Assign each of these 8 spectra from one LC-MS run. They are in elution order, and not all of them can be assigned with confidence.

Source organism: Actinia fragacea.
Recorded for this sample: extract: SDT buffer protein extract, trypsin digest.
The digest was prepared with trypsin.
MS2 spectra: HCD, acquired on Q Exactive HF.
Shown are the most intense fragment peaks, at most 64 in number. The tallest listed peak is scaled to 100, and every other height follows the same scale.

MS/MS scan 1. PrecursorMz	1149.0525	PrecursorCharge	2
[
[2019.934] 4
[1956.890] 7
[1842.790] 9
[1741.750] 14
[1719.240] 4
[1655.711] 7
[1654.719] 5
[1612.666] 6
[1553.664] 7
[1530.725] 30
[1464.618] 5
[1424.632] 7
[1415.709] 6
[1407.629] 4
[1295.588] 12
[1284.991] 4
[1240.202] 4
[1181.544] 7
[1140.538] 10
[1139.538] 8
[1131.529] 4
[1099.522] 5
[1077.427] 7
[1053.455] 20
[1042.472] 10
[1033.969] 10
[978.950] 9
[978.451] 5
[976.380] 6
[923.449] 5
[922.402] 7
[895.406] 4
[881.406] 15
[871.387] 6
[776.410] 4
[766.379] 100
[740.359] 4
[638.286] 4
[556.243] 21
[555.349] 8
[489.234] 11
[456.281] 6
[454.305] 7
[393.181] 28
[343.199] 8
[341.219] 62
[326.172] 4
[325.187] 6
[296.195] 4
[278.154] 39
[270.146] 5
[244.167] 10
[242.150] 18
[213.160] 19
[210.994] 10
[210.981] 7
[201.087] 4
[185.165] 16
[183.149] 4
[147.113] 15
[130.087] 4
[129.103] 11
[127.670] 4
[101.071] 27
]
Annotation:
| m/z | ion |
|---|---|
| 147.113 | y1 |
| 278.154 | y2 |
| 393.181 | y3 |
| 556.243 | y4 |
| 766.379 | y6 |
| 881.406 | y7 |
| 1053.455 | y9 |
| 1181.544 | y10 |
| 1295.588 | y11 |
| 1424.632 | y12 |
| 1553.664 | y13 |
| 1654.719 | y14 |
| 1741.750 | y15 |
| 871.387 | y15++ |
| 1842.790 | y16 |
| 978.451 | y17++ |
| 1042.472 | y18++ |
| 213.160 | b2 |
| 341.219 | b3 |
| 454.305 | b4 |
| 555.349 | b5 |
| 1415.709 | b13 |
| 1530.725 | b14 |
| 129.103 | y1-H2O |
| 130.087 | y1-NH3 |
| 1407.629 | y12-NH3 |
| 1033.969 | y18-NH3++ |
| 185.165 | a2 |
| 1139.538 | p-H2O++ |
| 242.150 | internal LQ |
| 325.187 | internal QLT-H2O |
| 326.172 | internal DPL |
| 343.199 | internal QLT |
| 456.281 | internal LQLT |
| 489.234 | internal DPLY |
| 101.071 | imm Q |
| 978.950 | y17++ isotope |
| 1655.711 | y14 isotope |
Best hit: VLQLTSTEENKGDDPLYDMK isolated at M+1, probability 99%
Molecular formula: C98H158N24O37S; Calculated mass: 2295.0940 Da; Backbone bonds with an ion: 16 of 19; Source protein: Vinculin (LOC116293823, A0A6P8HPZ5)

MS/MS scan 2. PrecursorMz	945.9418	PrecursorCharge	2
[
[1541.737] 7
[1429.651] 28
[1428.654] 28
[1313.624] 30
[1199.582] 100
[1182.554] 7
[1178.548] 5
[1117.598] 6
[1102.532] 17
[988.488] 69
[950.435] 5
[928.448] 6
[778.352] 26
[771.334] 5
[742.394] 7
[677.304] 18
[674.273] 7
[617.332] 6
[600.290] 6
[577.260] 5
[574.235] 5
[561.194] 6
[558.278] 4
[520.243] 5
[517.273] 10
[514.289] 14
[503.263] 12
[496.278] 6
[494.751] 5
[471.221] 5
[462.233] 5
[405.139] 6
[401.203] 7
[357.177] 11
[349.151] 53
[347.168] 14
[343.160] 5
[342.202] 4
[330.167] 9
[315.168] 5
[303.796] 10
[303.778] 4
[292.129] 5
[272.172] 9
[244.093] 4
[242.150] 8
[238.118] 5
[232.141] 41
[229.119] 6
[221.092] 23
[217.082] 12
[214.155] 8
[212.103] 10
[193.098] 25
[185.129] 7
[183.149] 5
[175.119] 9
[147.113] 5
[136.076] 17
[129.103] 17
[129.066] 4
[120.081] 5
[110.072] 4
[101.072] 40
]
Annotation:
| m/z | ion |
|---|---|
| 175.119 | y1 |
| 232.141 | y2 |
| 347.168 | y3 |
| 517.273 | y5 |
| 677.304 | y6 |
| 778.352 | y7 |
| 988.488 | y9 |
| 494.751 | y9++ |
| 1102.532 | y10 |
| 1199.582 | y11 |
| 600.290 | y11++ |
| 1313.624 | y12 |
| 1428.654 | y13 |
| 1541.737 | y14 |
| 221.092 | b2 |
| 349.151 | b3 |
| 462.233 | b4 |
| 577.260 | b5 |
| 1182.554 | y11-NH3 |
| 674.273 | b6-NH3 |
| 771.334 | b7-NH3 |
| 193.098 | a2 |
| 212.103 | internal NP |
| 214.155 | internal QI-CO |
| 229.119 | internal ID |
| 242.150 | internal QI |
| 292.129 | internal YQ |
| 343.160 | internal IDN |
| 357.177 | internal QID |
| 471.221 | internal QIDN |
| 520.243 | internal YQID |
| 101.072 | imm Q |
| 136.076 | imm Y |
| 1429.651 | y13 isotope |
Best hit: GYQIDNPNPLTC[+57.0215]GIDGR isolated at M+1, probability 90%
Molecular formula: C79H124N24O28S; Calculated mass: 1888.8738 Da; Backbone bonds with an ion: 13 of 16; Source protein: Sushi, von Willebrand factor type A, EGF and pentraxin domain-containing protein 1-like (LOC116291852, A0A6P8HQJ9)

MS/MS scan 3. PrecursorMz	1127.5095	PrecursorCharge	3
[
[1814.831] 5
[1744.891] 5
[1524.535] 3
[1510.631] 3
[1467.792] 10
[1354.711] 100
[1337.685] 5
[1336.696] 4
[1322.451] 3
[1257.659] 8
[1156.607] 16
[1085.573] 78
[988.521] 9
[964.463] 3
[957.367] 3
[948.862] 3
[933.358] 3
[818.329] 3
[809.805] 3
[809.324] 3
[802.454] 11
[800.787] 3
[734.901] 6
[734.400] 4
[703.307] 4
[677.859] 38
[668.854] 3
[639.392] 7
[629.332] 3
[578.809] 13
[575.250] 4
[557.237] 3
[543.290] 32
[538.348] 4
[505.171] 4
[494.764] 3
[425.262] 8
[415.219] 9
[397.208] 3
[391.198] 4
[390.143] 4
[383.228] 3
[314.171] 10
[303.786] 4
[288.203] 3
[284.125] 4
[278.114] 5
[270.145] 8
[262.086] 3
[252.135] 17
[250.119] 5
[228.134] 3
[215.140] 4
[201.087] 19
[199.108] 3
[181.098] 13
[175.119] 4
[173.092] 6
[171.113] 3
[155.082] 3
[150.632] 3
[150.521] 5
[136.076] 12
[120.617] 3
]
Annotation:
| m/z | ion |
|---|---|
| 175.119 | y1 |
| 288.203 | y2 |
| 425.262 | y3 |
| 538.348 | y4 |
| 639.392 | y5 |
| 802.454 | y6 |
| 988.521 | y8 |
| 494.764 | y8++ |
| 1085.573 | y9 |
| 543.290 | y9++ |
| 1156.607 | y10 |
| 578.809 | y10++ |
| 1257.659 | y11 |
| 629.332 | y11++ |
| 1354.711 | y12 |
| 677.859 | y12++ |
| 1467.792 | y13 |
| 734.400 | y13++ |
| 1744.891 | y15 |
| 201.087 | b2 |
| 314.171 | b3 |
| 415.219 | b4 |
| 575.250 | b5 |
| 703.307 | b6 |
| 818.329 | b7 |
| 933.358 | b8 |
| 1336.696 | y12-H2O |
| 1337.685 | y12-NH3 |
| 668.854 | y12-H2O++ |
| 397.208 | b4-H2O |
| 557.237 | b5-H2O |
| 173.092 | a2 |
| 155.082 | internal PG |
| 171.113 | internal PT-CO |
| 181.098 | internal PT-H2O |
| 199.108 | internal PT |
| 215.140 | internal IT |
| 228.134 | internal NI |
| 250.119 | internal NY-CO |
| 252.135 | internal PTA-H2O |
| 262.086 | internal TC[+57.0215] |
| 270.145 | internal PTA |
| 278.114 | internal NY |
| 284.125 | internal PGE |
| 383.228 | internal LPTA |
| 390.143 | internal TC[+57.0215]Q |
| 391.198 | internal INY |
| 505.171 | internal TC[+57.0215]QD |
| 136.076 | imm Y |
| 734.901 | y13++ isotope |
Best hit: AEITC[+57.0215]QDN[+0.9840]GDGSC[+57.0215]NINYLPTAPGEYTIHIR, probability 95%
Molecular formula: C142H218N40O52S2; Calculated mass: 3379.5085 Da; Backbone bonds with an ion: 20 of 29; Source protein: Filamin-A-like (LOC116305872, A0A6P8IWE9)

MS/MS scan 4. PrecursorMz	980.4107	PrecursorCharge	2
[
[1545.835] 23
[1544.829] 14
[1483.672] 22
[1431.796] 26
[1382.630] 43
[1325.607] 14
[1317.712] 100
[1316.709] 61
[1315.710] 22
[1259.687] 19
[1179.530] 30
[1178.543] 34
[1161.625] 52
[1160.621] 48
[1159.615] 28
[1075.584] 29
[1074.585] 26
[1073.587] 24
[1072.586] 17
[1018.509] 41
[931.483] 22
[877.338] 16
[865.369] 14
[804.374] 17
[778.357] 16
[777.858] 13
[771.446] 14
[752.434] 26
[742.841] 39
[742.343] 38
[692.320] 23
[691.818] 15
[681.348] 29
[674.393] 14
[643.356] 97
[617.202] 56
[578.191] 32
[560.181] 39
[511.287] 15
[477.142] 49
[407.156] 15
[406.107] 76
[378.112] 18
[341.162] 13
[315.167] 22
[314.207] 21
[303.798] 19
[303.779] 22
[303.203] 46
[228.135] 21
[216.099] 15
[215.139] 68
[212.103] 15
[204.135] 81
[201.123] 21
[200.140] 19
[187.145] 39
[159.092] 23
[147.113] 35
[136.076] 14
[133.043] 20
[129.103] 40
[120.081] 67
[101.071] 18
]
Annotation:
| m/z | ion |
|---|---|
| 147.113 | y1 |
| 204.135 | y2 |
| 303.203 | y3 |
| 643.356 | y6 |
| 771.446 | y7 |
| 931.483 | y8 |
| 1018.509 | y9 |
| 1178.543 | y10 |
| 1325.607 | y11 |
| 1382.630 | y12 |
| 691.818 | y12++ |
| 1483.672 | y13 |
| 742.343 | y13++ |
| 777.858 | y14++ |
| 406.107 | b3 |
| 477.142 | b4 |
| 578.191 | b5 |
| 129.103 | y1-H2O |
| 560.181 | b5-H2O |
| 617.202 | b6-H2O |
| 378.112 | a3 |
| 341.162 | internal PGW |
| 120.081 | imm F |
| 133.043 | imm C(cam) |
| 159.092 | imm W |
| 692.320 | y12++ isotope |
| 742.841 | y13++ isotope |
| 778.357 | y14++ isotope |
Best hit: C[+39.9949]DFATGFC[+57.0215]SC[+57.0215]KPGWVGK, probability 70%

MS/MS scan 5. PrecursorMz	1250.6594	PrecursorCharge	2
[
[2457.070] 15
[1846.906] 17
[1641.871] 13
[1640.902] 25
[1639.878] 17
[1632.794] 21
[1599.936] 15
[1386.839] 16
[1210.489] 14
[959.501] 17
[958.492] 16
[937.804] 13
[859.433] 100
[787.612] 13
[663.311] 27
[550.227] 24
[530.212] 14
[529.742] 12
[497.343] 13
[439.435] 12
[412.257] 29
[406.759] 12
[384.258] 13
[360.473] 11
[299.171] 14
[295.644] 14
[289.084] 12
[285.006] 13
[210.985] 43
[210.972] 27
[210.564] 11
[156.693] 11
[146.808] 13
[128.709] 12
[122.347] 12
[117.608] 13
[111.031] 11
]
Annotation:
| m/z | ion |
|---|---|
| 550.227 | y5 |
| 663.311 | y6 |
| 859.433 | y8 |
| 958.492 | y9 |
| 412.257 | b4 |
| 1639.878 | b15 |
| 384.258 | a4 |
| 299.171 | internal LNA |
| 959.501 | y9 isotope |
Best hit: LLNAIKDVESQTVEVPVIC[+57.0215]GGEK isolated at M+2, probability 45% / LLNAIKDVESQ[+0.9840]TVEVPVIC[+57.0215]GGEK isolated at M+1, probability 15%
The 1 Da shift has two readings: isotope or deamidation.

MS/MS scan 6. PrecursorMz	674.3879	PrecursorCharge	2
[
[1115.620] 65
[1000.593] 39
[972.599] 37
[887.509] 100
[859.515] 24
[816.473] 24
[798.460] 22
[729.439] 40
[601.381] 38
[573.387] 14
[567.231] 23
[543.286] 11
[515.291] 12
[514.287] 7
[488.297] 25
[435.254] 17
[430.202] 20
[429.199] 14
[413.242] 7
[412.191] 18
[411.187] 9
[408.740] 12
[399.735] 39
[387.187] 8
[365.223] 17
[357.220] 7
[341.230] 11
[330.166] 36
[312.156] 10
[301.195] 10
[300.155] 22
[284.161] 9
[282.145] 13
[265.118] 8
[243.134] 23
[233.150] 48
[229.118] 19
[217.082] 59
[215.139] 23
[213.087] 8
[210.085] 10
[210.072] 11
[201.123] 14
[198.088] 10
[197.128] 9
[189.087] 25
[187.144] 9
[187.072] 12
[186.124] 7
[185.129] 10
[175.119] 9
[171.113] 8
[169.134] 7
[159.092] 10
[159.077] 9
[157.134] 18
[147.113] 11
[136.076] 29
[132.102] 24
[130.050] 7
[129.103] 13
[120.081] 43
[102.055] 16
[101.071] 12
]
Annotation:
| m/z | ion |
|---|---|
| 132.102 | y1 |
| 233.150 | y2 |
| 341.230 | b3 |
| 488.297 | b4 |
| 601.381 | b5 |
| 729.439 | b6 |
| 365.223 | b6++ |
| 816.473 | b7 |
| 408.740 | b7++ |
| 887.509 | b8 |
| 1000.593 | b9 |
| 1115.620 | b10 |
| 215.139 | y2-H2O |
| 330.166 | y3-H2O |
| 514.287 | y5-H2O |
| 798.460 | b7-H2O |
| 399.735 | b7-H2O++ |
| 435.254 | b8-H2O++ |
| 573.387 | a5 |
| 859.515 | a8 |
| 972.599 | a9 |
| 157.134 | internal AI-CO |
| 159.077 | internal SA |
| 185.129 | internal AI |
| 189.087 | internal DT-CO |
| 201.123 | internal ID-CO |
| 217.082 | internal DT |
| 229.118 | internal ID |
| 300.155 | internal AID |
| 387.187 | internal SAID |
| 101.071 | imm Q |
| 120.081 | imm F |
Best hit: RAIFIQSAIDTL, probability 99%
Molecular formula: C61H102N16O18; Calculated mass: 1346.7558 Da; Backbone bonds with an ion: 9 of 11; Source protein: Acidic mammalian chitinase-like (LOC116305530, A0A6P8IZG9); Peptide ends: one end was not made by the enzyme

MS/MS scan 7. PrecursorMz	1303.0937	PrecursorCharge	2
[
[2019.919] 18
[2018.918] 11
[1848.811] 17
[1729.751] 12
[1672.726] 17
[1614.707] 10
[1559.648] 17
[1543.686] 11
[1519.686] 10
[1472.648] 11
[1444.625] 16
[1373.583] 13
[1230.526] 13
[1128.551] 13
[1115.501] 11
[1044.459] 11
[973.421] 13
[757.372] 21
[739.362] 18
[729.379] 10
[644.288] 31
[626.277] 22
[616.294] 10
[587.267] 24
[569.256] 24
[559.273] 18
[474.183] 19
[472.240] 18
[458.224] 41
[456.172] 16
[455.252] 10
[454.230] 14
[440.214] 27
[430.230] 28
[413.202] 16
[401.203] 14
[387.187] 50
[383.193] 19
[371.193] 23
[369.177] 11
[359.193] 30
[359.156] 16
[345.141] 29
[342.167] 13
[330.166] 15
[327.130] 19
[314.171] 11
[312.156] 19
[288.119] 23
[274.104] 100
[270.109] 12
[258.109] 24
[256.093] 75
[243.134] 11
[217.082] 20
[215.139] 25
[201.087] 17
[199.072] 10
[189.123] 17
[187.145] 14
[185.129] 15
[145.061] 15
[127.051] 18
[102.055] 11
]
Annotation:
| m/z | ion |
|---|---|
| 189.123 | y2 |
| 1128.551 | y11 |
| 1519.686 | y14 |
| 1848.811 | y17 |
| 2018.918 | y19 |
| 145.061 | b2 |
| 274.104 | b3 |
| 387.187 | b4 |
| 458.224 | b5 |
| 587.267 | b6 |
| 644.288 | b7 |
| 757.372 | b8 |
| 973.421 | b18++ |
| 127.051 | b2-H2O |
| 256.093 | b3-H2O |
| 369.177 | b4-H2O |
| 440.214 | b5-H2O |
| 569.256 | b6-H2O |
| 626.277 | b7-H2O |
| 739.362 | b8-H2O |
| 359.193 | a4 |
| 430.230 | a5 |
| 559.273 | a6 |
| 616.294 | a7 |
| 729.379 | a8 |
| 185.129 | internal IA |
| 187.145 | internal TL-CO |
| 199.072 | internal SE-H2O |
| 201.087 | internal AE |
| 215.139 | internal TL |
| 217.082 | internal SE |
| 243.134 | internal EI |
| 258.109 | internal AEG |
| 270.109 | internal ADT-H2O |
| 288.119 | internal ADT |
| 312.156 | internal SEI-H2O |
| 314.171 | internal EIA |
| 330.166 | internal SEI |
| 359.156 | internal AADT |
| 371.193 | internal IAEG |
| 401.203 | internal SEIA |
| 102.055 | imm E |
| 2019.919 | y19 isotope |
Best hit: GSEIAEGIDDVDEFHTTELAADTLG, probability 99%
Molecular formula: C110H169N27O46; Calculated mass: 2604.1715 Da; Backbone bonds with an ion: 11 of 24; Source protein: Myosin heavy chain, striated muscle-like isoform X1 (LOC116299520, A0A6P8IE54); Peptide ends: one end was not made by the enzyme

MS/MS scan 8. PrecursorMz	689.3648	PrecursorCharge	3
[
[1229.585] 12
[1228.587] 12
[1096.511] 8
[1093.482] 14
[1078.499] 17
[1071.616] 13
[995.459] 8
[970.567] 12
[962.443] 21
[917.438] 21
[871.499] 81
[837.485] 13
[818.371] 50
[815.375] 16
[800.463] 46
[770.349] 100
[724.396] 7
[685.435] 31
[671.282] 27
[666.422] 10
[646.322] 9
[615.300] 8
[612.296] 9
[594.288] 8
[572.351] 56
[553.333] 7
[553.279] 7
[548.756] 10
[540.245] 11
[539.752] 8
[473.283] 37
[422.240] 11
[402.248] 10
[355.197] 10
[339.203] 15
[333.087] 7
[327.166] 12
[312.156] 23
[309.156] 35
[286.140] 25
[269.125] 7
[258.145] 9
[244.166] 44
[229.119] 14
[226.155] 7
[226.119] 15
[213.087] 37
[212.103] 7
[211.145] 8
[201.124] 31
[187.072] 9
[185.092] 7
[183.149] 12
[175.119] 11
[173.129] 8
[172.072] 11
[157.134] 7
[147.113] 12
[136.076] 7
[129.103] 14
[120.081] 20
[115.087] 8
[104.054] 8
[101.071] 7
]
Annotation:
| m/z | ion |
|---|---|
| 147.113 | y1 |
| 244.166 | y2 |
| 646.322 | y5 |
| 818.371 | y7 |
| 917.438 | y8 |
| 1228.587 | y11 |
| 172.072 | b2 |
| 269.125 | b3 |
| 724.396 | b7 |
| 837.485 | b8 |
| 129.103 | y1-H2O |
| 226.155 | y2-H2O |
| 355.197 | y3-H2O |
| 594.288 | b6-NH3 |
| 101.071 | imm Q |
| 1229.585 | y11 isotope |
Best hit: GNPIQTLLPDVVGDC[+57.0215]LEPK isolated at M+1, probability 99%
Molecular formula: C90H149N23O30S; Calculated mass: 2064.0561 Da; Backbone bonds with an ion: 9 of 18; Source protein: Leucine-rich repeat-containing protein 59-like (LOC116300275, A0A6P8IE77)